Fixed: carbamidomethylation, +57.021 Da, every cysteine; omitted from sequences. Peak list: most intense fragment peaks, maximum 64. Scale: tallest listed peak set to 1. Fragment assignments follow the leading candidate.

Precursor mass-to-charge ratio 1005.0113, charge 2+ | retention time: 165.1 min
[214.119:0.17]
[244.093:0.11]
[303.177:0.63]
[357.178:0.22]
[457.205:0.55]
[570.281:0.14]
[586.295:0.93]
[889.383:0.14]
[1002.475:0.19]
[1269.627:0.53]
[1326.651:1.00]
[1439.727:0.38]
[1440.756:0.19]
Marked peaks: 303.177 = y2+, 586.295 = y5+, 889.383 = y8+, 1002.475 = y9+, 1269.627 = y12+, 1326.651 = y13+, 1439.727 = y14+, 214.119 = b2+, 457.205 = b4+, 244.093 = internal NE, 357.178 = internal NEI
Best hit: NVNEILGPAVIGMDPADQR
Conf.: very strong, 99%
Mods: none
Formula: C85H141N25O29S
Theoretical neutral mass: 2008.0048 Da
Cleavages seen: 9 of 18
Protein: phosphopyruvate hydratase (ENO2, B8C355)
Location: 68-86
Observed mass: 2008.008 Da

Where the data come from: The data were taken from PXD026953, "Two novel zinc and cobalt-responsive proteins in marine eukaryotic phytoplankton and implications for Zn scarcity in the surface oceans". Recorded for this sample: organism: Thalassiosira pseudonana; strain: CCMP1335; material: whole cells; treatment: zinc added (no cobalt); time: log phase; medium: EDTA-buffered trace metal seawater medium. Enzymatic digestion was performed using trypsin. The experiment used Q Exactive as its mass spectrometer.